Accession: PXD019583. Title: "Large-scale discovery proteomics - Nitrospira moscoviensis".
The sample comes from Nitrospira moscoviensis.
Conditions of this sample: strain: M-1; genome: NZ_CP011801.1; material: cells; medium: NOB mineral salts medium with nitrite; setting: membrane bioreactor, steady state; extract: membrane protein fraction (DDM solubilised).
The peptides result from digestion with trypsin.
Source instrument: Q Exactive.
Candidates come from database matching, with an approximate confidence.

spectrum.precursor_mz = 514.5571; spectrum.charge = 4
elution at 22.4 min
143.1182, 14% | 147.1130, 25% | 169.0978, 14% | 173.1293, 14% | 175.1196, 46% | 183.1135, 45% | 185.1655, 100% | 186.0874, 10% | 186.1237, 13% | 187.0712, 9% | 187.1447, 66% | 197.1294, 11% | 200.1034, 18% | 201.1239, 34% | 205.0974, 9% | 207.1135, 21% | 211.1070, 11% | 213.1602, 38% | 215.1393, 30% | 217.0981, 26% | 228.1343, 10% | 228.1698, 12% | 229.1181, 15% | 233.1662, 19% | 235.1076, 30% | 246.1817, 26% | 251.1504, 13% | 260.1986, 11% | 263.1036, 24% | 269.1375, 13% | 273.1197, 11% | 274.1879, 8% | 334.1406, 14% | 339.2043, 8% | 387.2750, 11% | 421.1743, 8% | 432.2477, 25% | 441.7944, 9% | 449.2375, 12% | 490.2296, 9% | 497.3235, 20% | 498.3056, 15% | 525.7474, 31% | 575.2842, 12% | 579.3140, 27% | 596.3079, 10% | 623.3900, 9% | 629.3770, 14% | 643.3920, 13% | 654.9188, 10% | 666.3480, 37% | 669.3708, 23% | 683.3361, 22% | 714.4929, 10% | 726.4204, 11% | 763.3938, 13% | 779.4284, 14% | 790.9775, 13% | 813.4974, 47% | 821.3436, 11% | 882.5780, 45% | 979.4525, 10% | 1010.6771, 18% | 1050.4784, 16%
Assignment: VLFDSGQAQVKPAGLK(+57.02)VLK
Match probability: 0.35
Alternatives: other (confidence 0.65)
Precursor neutral mass: 2054.199 Da
Labelled peaks: 147.11 (y1); 185.17 (a2); 213.16 (b2); 260.20 (y2); 273.12 (int(SGQ)); 339.20 (int(PAGL)); 441.79 (y8^2); 497.32 (y9-NH3^2); 623.39 (int(PAGLK(+57.02)V)); 654.92 (y12^2); 714.49 (y6); 790.98 (y15^2); 882.58 (y8); 1010.68 (y9)